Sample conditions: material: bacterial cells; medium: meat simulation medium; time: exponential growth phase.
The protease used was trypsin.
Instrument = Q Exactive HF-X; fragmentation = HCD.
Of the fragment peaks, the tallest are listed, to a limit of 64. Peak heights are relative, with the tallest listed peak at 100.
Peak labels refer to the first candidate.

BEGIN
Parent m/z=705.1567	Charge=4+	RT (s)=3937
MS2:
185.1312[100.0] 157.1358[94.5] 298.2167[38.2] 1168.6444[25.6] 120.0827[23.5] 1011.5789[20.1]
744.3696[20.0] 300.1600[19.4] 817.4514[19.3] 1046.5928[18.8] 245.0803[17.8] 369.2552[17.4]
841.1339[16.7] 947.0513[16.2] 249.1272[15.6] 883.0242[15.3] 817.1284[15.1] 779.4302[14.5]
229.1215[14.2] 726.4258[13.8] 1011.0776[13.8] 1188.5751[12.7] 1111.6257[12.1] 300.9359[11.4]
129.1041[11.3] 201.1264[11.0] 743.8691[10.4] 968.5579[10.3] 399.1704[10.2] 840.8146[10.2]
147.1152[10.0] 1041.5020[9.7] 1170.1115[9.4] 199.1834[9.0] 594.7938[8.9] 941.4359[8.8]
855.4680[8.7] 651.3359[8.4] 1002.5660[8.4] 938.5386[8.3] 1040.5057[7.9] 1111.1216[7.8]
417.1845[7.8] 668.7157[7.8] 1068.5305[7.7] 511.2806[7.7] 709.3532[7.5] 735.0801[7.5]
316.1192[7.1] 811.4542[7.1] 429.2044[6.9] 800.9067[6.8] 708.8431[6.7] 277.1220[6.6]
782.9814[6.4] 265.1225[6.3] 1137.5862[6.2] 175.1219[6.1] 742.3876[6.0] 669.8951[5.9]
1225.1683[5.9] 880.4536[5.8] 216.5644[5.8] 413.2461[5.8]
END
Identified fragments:
- 147.1152: y1 +K
- 726.4258: y6
- 855.4680: y7 +E
- 968.5579: y8 +I
- 669.8951: y11++ +KEI
- 782.9814: y13++ +LL
- 883.0242: y15++ +AE
- 947.0513: y16++ +Q
- 1011.0776: y17++ +Q
- 1111.1216: y19++ +EA
- 1168.6444: y20++ +D
- 779.4302: y20+++
- 1225.1683: y21++ +L
- 817.1284: y21+++
- 185.1312: b2 +AL
- 298.2167: b3 +I
- 369.2552: b4 +A
- 1046.5928: b19++
- 129.1041: y1-H2O
- 938.5386: y16-NH3++
- 1002.5660: y17-NH3++
- 157.1358: a2
- 201.1264: int. TV
- 229.1215: int. LD
- 245.0803: int. DE
- 300.1600: int. ALD
- 316.1192: int. DEA
- 413.2461: int. IALD
- 429.2044: int. ALDE
- 1011.5789: y17++ iso1
- 1111.6257: y19++ iso1
Call: ALIALDEAQQAELLKEIIEHELTVK
Match confidence: near certain
Alternatives: none
Theoretical neutral mass: 2816.5535 Da; Mass error: +15.7 ppm; Explained intensity: 64%; Cleavages seen: 14 of 24; Organism: Brochothrix thermosphacta; Measured neutral mass: 2816.598 Da